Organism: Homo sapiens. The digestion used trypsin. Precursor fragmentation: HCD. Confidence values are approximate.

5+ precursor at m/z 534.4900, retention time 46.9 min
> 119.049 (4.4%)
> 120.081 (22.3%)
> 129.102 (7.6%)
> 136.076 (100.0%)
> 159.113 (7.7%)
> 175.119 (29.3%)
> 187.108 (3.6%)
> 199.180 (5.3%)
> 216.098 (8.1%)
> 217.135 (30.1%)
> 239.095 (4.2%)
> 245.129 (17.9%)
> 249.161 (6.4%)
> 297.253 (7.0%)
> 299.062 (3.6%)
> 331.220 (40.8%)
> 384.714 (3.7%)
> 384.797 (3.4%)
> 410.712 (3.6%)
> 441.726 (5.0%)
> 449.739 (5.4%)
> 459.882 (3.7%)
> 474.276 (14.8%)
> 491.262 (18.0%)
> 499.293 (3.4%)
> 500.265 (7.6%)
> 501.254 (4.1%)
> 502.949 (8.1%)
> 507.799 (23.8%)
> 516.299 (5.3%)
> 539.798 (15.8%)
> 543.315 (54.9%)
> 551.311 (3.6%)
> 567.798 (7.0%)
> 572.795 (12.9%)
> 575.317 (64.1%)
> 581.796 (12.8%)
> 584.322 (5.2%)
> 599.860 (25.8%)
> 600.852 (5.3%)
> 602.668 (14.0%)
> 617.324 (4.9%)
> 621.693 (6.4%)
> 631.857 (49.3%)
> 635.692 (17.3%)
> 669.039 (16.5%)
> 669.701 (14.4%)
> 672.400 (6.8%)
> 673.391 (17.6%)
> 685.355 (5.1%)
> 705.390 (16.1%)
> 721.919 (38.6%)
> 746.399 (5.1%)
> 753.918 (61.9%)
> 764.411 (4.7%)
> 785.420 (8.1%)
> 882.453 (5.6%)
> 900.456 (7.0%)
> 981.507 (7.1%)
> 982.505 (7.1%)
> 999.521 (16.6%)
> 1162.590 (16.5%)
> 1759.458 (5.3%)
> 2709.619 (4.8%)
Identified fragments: y1 +R (175.119) | y2 +R (331.220) | y7^2 (474.276) | y8^2 +M (539.798) | y9^2 +A (575.317) | y10^2 +L (631.857) | y11^2 +F (705.390) | y12^2 +P (753.918) | y12^3 (502.949) | y19^3 (785.420) | b2 +VS (187.108) | b5 +QAL (499.293) | b8^2 +REN (449.739) | b9 +T (999.521) | b9^2 (500.265) | b10 +Y (1162.590) | b10^2 (581.796) | y8-64^2 (507.799) | y9-64^2 (543.315) | y10-64^2 (599.860) | y11-64^2 (673.391) | y12-64^2 (721.919) | b9-18 (981.507) | b9-18^2 (491.262) | b10-18^2 (572.795) | a2 (159.113) | SQ internal (216.098) | PF-28 internal (217.135) | PF internal (245.129) | Imm-F (120.081) | Imm-Y (136.076) | b9-18+i (982.505)
Candidate peptides:
1. VSQALRENTYPFLAMIM[Oxidation]LKDRR	95%
PTMs: oxidation on M17 | Molecular formula: C117H194N34O33S2 | Monoisotopic mass: 2667.3989 Da | Matched intensity: 79% | Cleavages seen: 13 of 21 | From protein: FAS-associated factor 2 (FAF2, Q96CS3) | Protein's organism: Homo sapiens